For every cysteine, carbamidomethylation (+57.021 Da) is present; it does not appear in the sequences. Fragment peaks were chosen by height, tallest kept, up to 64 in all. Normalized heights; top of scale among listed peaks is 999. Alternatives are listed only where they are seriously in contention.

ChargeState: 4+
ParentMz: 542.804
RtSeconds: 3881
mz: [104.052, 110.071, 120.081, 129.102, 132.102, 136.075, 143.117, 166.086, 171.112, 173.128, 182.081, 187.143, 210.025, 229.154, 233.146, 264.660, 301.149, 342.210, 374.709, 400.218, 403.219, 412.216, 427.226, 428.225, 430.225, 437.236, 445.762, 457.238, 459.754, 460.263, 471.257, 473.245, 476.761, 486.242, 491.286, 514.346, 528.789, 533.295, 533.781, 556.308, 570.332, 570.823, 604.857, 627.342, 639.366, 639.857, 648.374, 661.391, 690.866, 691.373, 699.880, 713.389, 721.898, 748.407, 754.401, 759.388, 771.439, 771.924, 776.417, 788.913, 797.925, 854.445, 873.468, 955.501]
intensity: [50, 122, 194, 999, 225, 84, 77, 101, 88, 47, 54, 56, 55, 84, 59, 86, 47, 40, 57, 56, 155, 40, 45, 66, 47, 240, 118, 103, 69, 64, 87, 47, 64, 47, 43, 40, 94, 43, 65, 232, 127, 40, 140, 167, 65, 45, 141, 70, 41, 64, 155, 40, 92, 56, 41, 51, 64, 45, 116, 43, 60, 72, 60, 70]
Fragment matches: 132.102 [y(1) +L] | 233.146 [y(2) +T] | 661.391 [y(6)] | 776.417 [y(7) +N[Deamidated]] | 873.468 [y(8) +P] | 437.236 [y(8)(2+)] | 721.898 [y(13)(2+)] | 771.439 [y(14)(2+) +V] | 342.210 [b(4)] | 457.238 [b(5) +D] | 556.308 [b(6) +V] | 627.342 [b(7) +A] | 604.857 [b(12)(2+)] | 648.374 [b(13)(2+) +S] | 754.401 [b(15)(2+) +PN[Deamidated]] | 797.925 [b(16)(2+) +S] | 759.388 [y(7)-NH3] | 428.225 [y(8)-H2O(2+)] | 713.389 [y(13)-NH3(2+)] | 639.366 [b(13)-H2O(2+)] | 639.857 [b(13)-NH3(2+)] | 788.913 [b(16)-H2O(2+)] | 129.102 [a(2)] | 143.117 [internal VA-CO] | 171.112 [internal VA] | 301.149 [internal KGD] | 400.218 [internal VKGD] | 412.216 [internal INSP] | 430.225 [internal N[Deamidated]SKV]
First choice: GVKGDVAVVRINSPN[Deamidated]SKVNTL
Certainty: 90%
Could also be: GVKGDVAVVRINSPNSKVN[Deamidated]TL (confidence 10%)
Calculated mass: 2167.1961 Da
Cleavages seen: 12 of 20
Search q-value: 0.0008
Species: Homo sapiens
Observed mass: 2167.187 Da

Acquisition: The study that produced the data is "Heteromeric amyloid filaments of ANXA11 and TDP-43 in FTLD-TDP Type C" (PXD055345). Source species: Homo sapiens. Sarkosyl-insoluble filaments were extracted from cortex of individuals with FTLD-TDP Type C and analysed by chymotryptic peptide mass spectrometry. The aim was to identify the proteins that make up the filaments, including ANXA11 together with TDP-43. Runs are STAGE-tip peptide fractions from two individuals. Sample conditions: material: prefrontal cortex, sarkosyl-insoluble filament extract; clinical group: FTLD-TDP type C; extract: sarkosyl-insoluble, chymotrypsin digest; fraction: 4. Digestion of the proteins employed chymotrypsin. Peptides were fragmented with HCD and the spectra were recorded on Q Exactive Plus.